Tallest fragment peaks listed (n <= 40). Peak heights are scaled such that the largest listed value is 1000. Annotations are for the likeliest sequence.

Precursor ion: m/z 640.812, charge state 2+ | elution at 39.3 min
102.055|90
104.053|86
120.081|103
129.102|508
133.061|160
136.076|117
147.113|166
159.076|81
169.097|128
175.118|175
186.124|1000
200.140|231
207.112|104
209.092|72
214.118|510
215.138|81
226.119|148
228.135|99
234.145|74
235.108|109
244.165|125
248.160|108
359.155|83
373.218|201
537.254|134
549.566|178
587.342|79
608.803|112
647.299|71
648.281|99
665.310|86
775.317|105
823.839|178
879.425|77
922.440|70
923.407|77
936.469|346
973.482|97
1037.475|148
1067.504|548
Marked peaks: imm M at 104.053, y1-H2O+ at 129.102, y1+ at 147.113, GT internal at 159.076, a2+ at 186.124, b2+ at 214.118, TI internal at 215.138, y2+ at 248.160, y5+ at 537.254, y6-H2O+ at 647.299, y6-NH3+ at 648.281, y6+ at 665.310, y9+ at 936.469, y10+ at 1067.504
First choice: NVMGTIQSSDTK
Probability correct: 99%
PTMs: none
Chemical formula: C51H89N15O21S
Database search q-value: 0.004
From protein: PrpF protein (Mp_3g18680, A0AAF6B2A2)
Residues: 46-57
Neutral mass: 1279.609 Da
Peptide ends: one end was not made by the enzyme
Residues whose order the peaks leave open: N1-V2, G4-I6, S8-D10

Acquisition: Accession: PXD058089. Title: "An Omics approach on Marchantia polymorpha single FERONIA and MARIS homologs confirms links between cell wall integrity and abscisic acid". The sample analysed here came from Marchantia polymorpha. Conditions of this sample: run type: fraction series; material: thallus with rhizoids; pooled conditions: Tak-1, Tak-2, Mpfer-1, Mpmri-1; extract: strong cation exchange fractionation; fraction: SCX fraction 5. Peptides were generated by digestion with trypsin. Fragmentation was carried out by HCD, with Q Exactive Plus as the instrument.